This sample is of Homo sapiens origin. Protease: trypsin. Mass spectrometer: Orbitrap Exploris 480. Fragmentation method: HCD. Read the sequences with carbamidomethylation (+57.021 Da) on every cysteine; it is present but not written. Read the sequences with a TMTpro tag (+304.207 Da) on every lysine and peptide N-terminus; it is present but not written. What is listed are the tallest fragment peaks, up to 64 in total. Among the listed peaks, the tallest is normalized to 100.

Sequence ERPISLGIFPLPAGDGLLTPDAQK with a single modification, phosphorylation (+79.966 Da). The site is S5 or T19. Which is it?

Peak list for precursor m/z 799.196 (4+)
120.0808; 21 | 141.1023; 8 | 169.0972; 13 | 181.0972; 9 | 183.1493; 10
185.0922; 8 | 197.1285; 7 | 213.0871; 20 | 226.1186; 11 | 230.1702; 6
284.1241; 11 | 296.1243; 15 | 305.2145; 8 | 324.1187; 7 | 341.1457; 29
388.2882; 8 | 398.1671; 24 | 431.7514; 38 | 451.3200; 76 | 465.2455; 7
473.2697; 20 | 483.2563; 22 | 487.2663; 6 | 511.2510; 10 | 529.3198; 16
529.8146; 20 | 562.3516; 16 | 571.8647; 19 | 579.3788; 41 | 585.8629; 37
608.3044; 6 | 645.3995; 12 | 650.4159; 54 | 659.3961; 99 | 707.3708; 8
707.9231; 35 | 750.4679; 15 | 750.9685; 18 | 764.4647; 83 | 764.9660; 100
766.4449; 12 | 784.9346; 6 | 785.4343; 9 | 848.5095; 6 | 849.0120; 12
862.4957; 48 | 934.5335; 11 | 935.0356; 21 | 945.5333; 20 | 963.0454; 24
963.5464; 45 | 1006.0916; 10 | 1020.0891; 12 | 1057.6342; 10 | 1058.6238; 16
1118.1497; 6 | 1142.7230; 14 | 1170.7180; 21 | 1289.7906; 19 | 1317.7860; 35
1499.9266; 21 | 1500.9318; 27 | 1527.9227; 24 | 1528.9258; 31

The modification is located at T19, i.e. ERPISLGIFPLPAGDGLLT[Phospho]PDAQK. On the basis of b8++ at 585.8629, b9++ at 659.3961 and b11++ at 764.4647, the site that fits is T19, not S5.

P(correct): 99%
Peaks accounted for: b11++ M+1 = 764.9660 | b9++ = 659.3961 | b11++ = 764.4647 | y1+ = 451.3200 | y3+ = 650.4159 | y5+ = 862.4957 | b16++ M+1 = 963.5464 | y2+ = 579.3788 | y5++ = 431.7514 | b8++ = 585.8629 | b9+ = 1317.7860 | b10++ = 707.9231 | b11+ M+1 = 1528.9258 | internal PAGD = 341.1457 | a11+ M+1 = 1500.9318 | b11+ = 1527.9227 | b16++ = 963.0454 | internal PAGDG = 398.1671 | a11+ = 1499.9266 | b8+ = 1170.7180 | F immonium = 120.0808 | b15++ M+1 = 935.0356 | y6-H3PO4+ = 945.5333 | y6-H3PO4++ = 473.2697 | internal PD = 213.0871 | y7-H3PO4++ = 529.8146 | a9+ = 1289.7906 | b7++ = 529.3198 | y2-NH3+ = 562.3516 | y7-H3PO4+ = 1058.6238 | a8+ = 1142.7230 | internal PA = 169.0972 | b13++ M+1 = 849.0120 | internal PAG = 226.1186 | b15++ = 934.5335 | internal PDA = 284.1241 | internal PAGDGL = 511.2510 | b7+ = 1057.6342 | y13-H3PO4++ M+1 = 785.4343 | tag ion = 305.2145 | internal PA-CO = 141.1023 | internal PD-CO = 185.0922 | b13++ = 848.5095 | y13-H3PO4++ = 784.9346